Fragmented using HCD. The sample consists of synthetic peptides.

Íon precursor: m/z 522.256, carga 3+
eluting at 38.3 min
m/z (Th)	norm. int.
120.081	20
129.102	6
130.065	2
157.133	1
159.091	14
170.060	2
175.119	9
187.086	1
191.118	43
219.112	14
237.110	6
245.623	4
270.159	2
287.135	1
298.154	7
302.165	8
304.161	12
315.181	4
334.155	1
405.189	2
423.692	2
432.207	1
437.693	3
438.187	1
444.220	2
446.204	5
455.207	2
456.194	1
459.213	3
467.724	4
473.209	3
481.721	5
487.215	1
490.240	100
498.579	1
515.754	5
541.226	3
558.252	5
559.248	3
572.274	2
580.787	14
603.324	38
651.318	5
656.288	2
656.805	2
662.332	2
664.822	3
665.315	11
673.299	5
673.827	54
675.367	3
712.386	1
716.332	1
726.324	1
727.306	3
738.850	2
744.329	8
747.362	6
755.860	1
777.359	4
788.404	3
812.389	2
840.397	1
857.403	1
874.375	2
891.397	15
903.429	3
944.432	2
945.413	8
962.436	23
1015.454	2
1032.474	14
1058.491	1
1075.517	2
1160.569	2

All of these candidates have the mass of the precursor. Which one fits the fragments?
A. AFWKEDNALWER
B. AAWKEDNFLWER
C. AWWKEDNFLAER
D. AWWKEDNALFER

A
Number of matched b and y ions: 22 for A, 10 for B, 3 for C and 3 for D.

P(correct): 0.99
Fragment ions:
- 120.081: imm(F)
- 159.091: imm(W)
- 175.119: y1
- 191.118: a2
- 219.112: b2
- 237.110: y3-NH3++
- 245.623: y3++
- 287.135: y2-NH3
- 302.165: y4++
- 304.161: y2
- 315.181: internal WK
- 334.155: internal FW
- 405.189: b3
- 437.693: b7-NH3++
- 444.220: internal WKE
- 446.204: b7++
- 473.209: y3-NH3
- 481.721: b8++
- 487.215: internal KEDN
- 490.240: y3
- 498.579: y11+++
- 559.248: internal WKED
- 572.274: y9-NH3++
- 580.787: y9++
- 603.324: y4
- 662.332: b5
- 664.822: y10-H2O++
- 665.315: y10-NH3++
- 673.827: y10++
- 738.850: y11-NH3++
- 747.362: y11++
- 777.359: b6
- 788.404: y6
- 874.375: b7-NH3
- 891.397: b7
- 903.429: y7
- 944.432: b8-H2O
- 945.413: b8-NH3
- 962.436: b8
- 1015.454: y8-NH3
- 1032.474: y8
- 1058.491: b9-NH3
- 1075.517: b9
- 1160.569: y9